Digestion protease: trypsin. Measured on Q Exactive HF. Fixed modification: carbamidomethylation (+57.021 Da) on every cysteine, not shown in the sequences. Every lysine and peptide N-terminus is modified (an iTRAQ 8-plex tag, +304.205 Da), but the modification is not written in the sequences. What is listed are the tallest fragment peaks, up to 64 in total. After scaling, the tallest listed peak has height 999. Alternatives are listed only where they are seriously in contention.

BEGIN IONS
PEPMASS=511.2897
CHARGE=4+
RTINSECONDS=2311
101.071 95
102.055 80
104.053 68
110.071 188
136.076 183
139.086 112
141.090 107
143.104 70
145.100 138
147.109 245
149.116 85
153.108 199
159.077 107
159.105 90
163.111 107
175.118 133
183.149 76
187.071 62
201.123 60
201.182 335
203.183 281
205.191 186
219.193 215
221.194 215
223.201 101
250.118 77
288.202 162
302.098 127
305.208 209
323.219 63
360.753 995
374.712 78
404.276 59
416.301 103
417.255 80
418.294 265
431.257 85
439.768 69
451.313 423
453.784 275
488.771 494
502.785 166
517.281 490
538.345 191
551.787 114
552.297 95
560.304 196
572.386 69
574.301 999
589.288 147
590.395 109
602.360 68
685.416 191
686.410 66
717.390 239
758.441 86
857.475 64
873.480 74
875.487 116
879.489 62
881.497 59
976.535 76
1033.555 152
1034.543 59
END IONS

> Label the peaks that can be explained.
y1 +K 451.313, y2 +S 538.345, y3 +F 685.416, b4^2+ 374.712, b5^2+ +L 431.257, b6 +N(deam) 976.535, b6^2+ 488.771, b7 +G 1033.555, b7^2+ 517.281, b8^2+ +N 574.301, y5-NH3^2+ 439.768, Imm-E 102.055

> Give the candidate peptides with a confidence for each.
RAESLN(deam)GNPLFSK
Probability: 0.99
Other possibilities: none